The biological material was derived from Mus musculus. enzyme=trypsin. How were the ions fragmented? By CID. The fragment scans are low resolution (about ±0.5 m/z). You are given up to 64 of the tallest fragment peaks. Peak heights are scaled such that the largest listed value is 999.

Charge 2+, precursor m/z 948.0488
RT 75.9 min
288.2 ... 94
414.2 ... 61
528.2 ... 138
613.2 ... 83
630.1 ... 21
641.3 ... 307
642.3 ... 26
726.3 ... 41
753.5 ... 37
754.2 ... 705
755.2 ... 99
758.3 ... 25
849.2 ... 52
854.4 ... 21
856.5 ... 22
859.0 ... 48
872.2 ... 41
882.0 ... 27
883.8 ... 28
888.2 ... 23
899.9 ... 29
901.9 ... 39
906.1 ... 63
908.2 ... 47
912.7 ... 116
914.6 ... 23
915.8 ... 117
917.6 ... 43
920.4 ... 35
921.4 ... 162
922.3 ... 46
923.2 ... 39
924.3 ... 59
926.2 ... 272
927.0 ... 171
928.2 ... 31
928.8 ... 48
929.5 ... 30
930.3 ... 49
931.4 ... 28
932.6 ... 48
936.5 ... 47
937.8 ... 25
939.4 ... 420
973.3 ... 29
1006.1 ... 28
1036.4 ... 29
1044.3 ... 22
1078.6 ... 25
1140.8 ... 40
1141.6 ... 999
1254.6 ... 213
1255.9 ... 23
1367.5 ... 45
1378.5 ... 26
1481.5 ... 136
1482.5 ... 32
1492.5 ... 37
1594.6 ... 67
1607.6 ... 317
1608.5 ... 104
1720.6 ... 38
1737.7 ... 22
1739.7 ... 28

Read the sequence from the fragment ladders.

Since the precursor at m/z 948.0488 has charge 2+, its neutral mass is 1894.083 Da.

y ladder as read from the C-terminus, with water plus a proton (19.018) as the base:
y2 288.2: +269.2 = a gap (could be L/I + R, in either order)
y? 630.1: +341.9 = a gap (could be R + W, in either order)
y? 758.3: +128.2 = Q
y? 973.3: +215.0 = a gap (could be N + T, or Q + S, in either order)
y? 1044.3: +71.0 = A
y? 1141.6: +97.3 = P
y? 1254.6: +113.0 = L/I
y? 1367.5: +112.9 = L/I
y? 1481.5: +114.0 = N
y? 1594.6: +113.1 = L/I
Remaining mass between the last y ion and MH+: 300.5 = A with the terminal +229.16

b series, read from the N-terminus, beginning at a proton (1.007):
b2 414.2: +413.2 = a gap (could be A + L/I, or P + S, after taking off the terminal +229.16, in either order)
b3 528.2: +114.0 = N
b4 641.3: +113.1 = L/I
b5 754.2: +112.9 = L/I
b? 1036.4: +282.2 = residues not identified by this step
b? 1378.5: +342.1 = a gap (could be R + W, in either order)
b? 1492.5: +114.0 = N
b? 1607.6: +115.1 = D
Difference between MH+ less water and the last b ion: 269.5 = a gap (could be L/I + R, in either order)

Joining the ladders at b 1036.4 and y 973.3: 113.6 = N
Joining the ladders at b 1036.4 and y 758.3: 101.4 = T
Joining the ladders at b 1378.5 and y 630.1: 112.5 = L/I

So far the sequence reads (+229.16)-ALNLLPANTQLND<269.2>, with masses in place of the unread parts. Leu and Ile weigh the same, so both are written L.

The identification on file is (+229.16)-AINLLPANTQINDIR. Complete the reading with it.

269.2 = IR (calculated 269.185)
Total: 1894.084 Da calculated, 1894.083 Da from the precursor.

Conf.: 0.99
Annotated peaks:
- 288.2: y2
- 414.2: b2
- 528.2: b3
- 613.2: a4 or y5-NH3
- 630.1: y5
- 641.3: b4
- 642.3: b4 iso1
- 726.3: a5
- 754.2: b5
- 755.2: b5 iso1
- 758.3: y6
- 939.4: p-H2O^2
- 973.3: y8
- 1036.4: b8
- 1044.3: y9
- 1141.6: y10
- 1254.6: y11
- 1367.5: y12
- 1378.5: b11
- 1481.5: y13
- 1482.5: y13 iso1
- 1492.5: b12
- 1594.6: y14
- 1607.6: b13
- 1608.5: b13 iso1